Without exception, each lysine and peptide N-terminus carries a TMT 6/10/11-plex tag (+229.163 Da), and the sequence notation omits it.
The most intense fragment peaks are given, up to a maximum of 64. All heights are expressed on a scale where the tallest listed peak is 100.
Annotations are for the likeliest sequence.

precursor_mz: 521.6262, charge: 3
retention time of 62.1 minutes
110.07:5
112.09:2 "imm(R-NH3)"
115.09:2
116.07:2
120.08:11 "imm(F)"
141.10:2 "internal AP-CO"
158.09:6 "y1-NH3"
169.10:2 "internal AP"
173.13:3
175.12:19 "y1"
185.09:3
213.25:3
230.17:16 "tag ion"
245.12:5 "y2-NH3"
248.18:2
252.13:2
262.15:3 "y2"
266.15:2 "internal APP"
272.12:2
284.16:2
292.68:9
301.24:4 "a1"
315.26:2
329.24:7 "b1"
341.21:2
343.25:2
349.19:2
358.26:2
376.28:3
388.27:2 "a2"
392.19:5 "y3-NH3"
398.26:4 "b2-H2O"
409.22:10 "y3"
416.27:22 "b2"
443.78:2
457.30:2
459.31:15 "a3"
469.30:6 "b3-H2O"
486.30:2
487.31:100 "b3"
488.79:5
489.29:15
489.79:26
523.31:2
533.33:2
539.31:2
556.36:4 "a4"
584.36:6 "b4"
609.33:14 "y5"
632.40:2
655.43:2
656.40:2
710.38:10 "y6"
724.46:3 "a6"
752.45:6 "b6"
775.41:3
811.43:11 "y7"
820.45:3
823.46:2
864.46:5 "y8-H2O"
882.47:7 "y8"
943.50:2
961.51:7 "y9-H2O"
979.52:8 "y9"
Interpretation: VSAPPATTSIFSR
Probability: 0.99
Other candidates: none found
Elemental formula: C67[13C]4H116N17[15N]O21; Calculated mass: 1561.8667 Da; Explained intensity: 73%; Bond coverage: 11 of 12; Protein: Synaptopodin (SYNPO, A0A3Q2HD71); Position in protein: 403-415; Protein's organism: Equus caballus; Neutral mass: 1561.857 Da; Order not shown by the fragments: S9-I10

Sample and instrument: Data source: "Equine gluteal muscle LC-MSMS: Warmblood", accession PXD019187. Species of origin: Equus caballus. The sample: strain: Warmblood; material: gluteus medius muscle; mixed groups: myofibrillar myopathy and control horses in one TMT10 set; extract: RIPA buffer protein extract, tryptic peptides. The proteins underwent trypsin digestion. The spectra were recorded on Q Exactive HF.